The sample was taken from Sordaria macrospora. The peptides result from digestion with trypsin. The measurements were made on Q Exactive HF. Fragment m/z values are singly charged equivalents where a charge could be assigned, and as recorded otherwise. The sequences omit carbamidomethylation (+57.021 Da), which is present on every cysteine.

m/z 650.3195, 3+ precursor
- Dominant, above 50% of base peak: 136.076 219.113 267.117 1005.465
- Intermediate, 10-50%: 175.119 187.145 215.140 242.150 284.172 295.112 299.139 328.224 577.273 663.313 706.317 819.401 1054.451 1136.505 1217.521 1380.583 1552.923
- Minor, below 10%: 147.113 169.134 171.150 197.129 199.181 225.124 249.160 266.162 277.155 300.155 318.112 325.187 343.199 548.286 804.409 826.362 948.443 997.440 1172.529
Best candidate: LQTLIYYGGNYDTYHK (0.99)
PTMs: none
Calculated mass: 1947.9367 Da
Mass error: -0.0 ppm
Share of listed intensity explained: 35%
Source protein: ABC transporter domain-containing protein (SMACR_05099, A0A8S8ZWU8)
Residues: 297-312
Protein's organism: Sordaria macrospora
Residues the ladder does not order: L1-Q2, G9-N10, T13-Y14
Marked peaks:
y1 +K	147.113
y2 +H	284.172
y4 +TY	548.286
y5 +D	663.313
y6 +Y	826.362
y8 +GN	997.440
y9 +G	1054.451
y10 +Y	1217.521
y11 +Y	1380.583
b2 +LQ	242.150
b3 +T	343.199
y2-H2O	266.162
b2-NH3	225.124
b3-H2O	325.187
TLI internal	328.224
immonium Y	136.076